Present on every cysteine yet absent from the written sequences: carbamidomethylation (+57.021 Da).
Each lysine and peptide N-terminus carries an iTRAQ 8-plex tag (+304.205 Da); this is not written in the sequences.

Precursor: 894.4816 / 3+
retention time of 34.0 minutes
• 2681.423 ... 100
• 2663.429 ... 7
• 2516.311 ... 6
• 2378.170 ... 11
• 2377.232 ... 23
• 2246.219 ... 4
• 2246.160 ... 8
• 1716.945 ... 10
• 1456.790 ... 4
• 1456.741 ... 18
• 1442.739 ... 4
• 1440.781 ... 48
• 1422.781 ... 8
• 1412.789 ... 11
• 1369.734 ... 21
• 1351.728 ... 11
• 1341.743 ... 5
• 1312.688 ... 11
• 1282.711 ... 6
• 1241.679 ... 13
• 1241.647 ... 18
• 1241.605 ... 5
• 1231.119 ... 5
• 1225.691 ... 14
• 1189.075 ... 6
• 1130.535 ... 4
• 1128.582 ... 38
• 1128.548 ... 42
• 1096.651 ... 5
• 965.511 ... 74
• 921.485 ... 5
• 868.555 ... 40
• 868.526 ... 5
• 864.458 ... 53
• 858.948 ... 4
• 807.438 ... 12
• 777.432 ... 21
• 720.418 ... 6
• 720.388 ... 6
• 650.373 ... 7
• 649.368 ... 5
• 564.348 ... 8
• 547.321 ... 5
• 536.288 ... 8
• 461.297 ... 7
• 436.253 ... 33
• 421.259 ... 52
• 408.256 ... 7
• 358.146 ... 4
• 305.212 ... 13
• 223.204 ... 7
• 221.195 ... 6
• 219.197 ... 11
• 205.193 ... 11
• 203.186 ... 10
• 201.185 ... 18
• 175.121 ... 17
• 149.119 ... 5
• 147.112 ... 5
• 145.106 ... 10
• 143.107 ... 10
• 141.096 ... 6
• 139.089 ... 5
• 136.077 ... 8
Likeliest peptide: MKPMEGSALYTGSALDFVR, firm, 99%
PTMs: only the fixed ones | Molecular formula: C105[13C]14H193N29[15N]2O34S2 | Share of listed intensity explained: 71% | Bond coverage: 16 of 18 | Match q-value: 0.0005 | From protein: Collagen type VI alpha 3 chain (COL6A3, A0ABI7X184) | Position in protein: 309-327 | Taxon: Felis catus | Observed mass: 2680.423 Da | Order not fixed by the main ion series: P3-M4, F17-V18
Annotation: 175.121 is y1, 421.259 is y3, 536.288 is y4, 649.368 is y5, 720.418 is y6, 807.438 is y7, 864.458 is y8, 965.511 is y9, 1128.582 is y10, 1241.647 is y11, 1312.688 is y12, 1456.741 is y14, 2246.160 is y18, 436.253 is b1, 868.555 is b2, 1096.651 is b4, 1225.691 is b5, 1282.711 is b6, 1369.734 is b7, 1440.781 is b8, 777.432 is b9 2+, 1716.945 is b10, 1351.728 is b7-H2O, 1422.781 is b8-H2O, 408.256 is a1, 1341.743 is a7, 1412.789 is a8, 2681.423 is parent, 358.146 is internal PME, 136.077 is imm Y, 305.212 is cleaved tag

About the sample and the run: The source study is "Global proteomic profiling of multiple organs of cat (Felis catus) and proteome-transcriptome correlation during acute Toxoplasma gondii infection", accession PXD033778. Sample origin: Felis catus. Sample conditions: time: 7 days post-infection. The proteins had been digested by trypsin. Measured on TripleTOF 5600.